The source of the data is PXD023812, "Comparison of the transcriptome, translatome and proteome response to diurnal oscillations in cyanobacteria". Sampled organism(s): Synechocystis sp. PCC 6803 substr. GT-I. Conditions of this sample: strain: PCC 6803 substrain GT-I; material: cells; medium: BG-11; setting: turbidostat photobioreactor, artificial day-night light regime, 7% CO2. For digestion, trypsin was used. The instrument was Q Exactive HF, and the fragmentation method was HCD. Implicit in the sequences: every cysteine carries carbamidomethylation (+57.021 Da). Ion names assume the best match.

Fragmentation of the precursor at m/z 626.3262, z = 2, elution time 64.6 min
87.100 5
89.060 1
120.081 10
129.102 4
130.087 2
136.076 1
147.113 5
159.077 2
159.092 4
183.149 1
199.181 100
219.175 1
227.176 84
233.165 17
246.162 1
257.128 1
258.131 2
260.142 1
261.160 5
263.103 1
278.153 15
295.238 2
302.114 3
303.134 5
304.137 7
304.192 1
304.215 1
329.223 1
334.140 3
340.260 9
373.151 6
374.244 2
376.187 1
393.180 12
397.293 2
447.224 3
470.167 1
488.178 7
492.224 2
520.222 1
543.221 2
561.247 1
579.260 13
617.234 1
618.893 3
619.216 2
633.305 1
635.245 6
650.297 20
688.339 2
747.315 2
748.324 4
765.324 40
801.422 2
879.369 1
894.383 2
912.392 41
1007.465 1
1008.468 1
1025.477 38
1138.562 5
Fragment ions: 147.113 y(1)+; 278.153 y(2)+; 393.180 y(3)+; 579.260 y(4)+; 650.297 y(5)+; 765.324 y(6)+; 912.392 y(7)+; 1025.477 y(8)+; 1138.562 y(9)+; 227.176 b(2)+; 340.260 b(3)+; 129.102 y(1)-H2O+; 130.087 y(1)-NH3+; 260.142 y(2)-H2O+; 561.247 y(4)-H2O+; 747.315 y(6)-H2O+; 894.383 y(7)-H2O+; 1007.465 y(8)-H2O+; 199.181 a(2)+; 233.165 int LF-CO; 261.160 int LF; 263.103 int FN[Deamidated]; 302.114 int WD; 334.140 int FN[Deamidated]A; 373.151 int N[Deamidated]AW; 374.244 int LLF; 376.187 int LFN[Deamidated]; 447.224 int LFN[Deamidated]A; 488.178 int N[Deamidated]AWD; 520.222 int FN[Deamidated]AW; 120.081 immonium F; 159.092 immonium W; 1008.468 y(8)-H2O+ 13C
Best candidate: LLLFN[Deamidated]AWDMK
Confidence: secure, 99%
Modifications: deamidation on N5 | Elemental formula: C60H90N12O15S | Mass error: +0.7 ppm | Share of listed intensity explained: 88% | Bond coverage: 9 of 9 | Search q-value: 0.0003 | Organism: Synechocystis sp. | Observed mass: 1250.638 Da